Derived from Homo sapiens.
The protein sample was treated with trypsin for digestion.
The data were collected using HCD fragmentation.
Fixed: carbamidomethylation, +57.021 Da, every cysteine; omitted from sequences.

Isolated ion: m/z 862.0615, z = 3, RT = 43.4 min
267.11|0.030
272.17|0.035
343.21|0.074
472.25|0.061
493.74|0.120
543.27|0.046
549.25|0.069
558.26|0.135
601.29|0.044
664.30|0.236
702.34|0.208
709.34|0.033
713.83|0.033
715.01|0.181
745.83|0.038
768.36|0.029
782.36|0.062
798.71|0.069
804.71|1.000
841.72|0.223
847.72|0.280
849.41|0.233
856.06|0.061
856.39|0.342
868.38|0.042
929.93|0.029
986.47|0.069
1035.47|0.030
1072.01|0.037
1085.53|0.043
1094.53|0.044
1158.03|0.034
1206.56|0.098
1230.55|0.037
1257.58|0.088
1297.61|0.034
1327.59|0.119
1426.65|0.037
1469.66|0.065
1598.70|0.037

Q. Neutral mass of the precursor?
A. In daltons, 2583.163, from (m/z − 1.00728) × 3.

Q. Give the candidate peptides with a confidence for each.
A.
* [+43.0058]-EPGDQRPLGTYPDEHFTEEAPR, 99%

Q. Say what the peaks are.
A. 267.11 = internal-EH, 272.17 = y(2), 343.21 = y(3), 472.25 = y(4), 493.74 = y(8)^2+, 549.25 = y(9)-H2O^2+, 558.26 = y(9)^2+, 601.29 = y(5), 664.30 = y(11)^2+, 702.34 = y(6), 745.83 = y(12)^2+, 804.71 = y(21)^3+, 849.41 = y(7), 856.06 = precursor-H2O^3+, 856.39 = precursor-NH3^3+, 868.38 = b(15)^2+, 929.93 = y(16)^2+, 986.47 = y(8), 1072.01 = y(18)^2+, 1094.53 = b(10), 1158.03 = y(20)^2+, 1206.56 = y(21)^2+, 1257.58 = b(11), 1327.59 = y(11), 1469.66 = b(13), 1598.70 = b(14)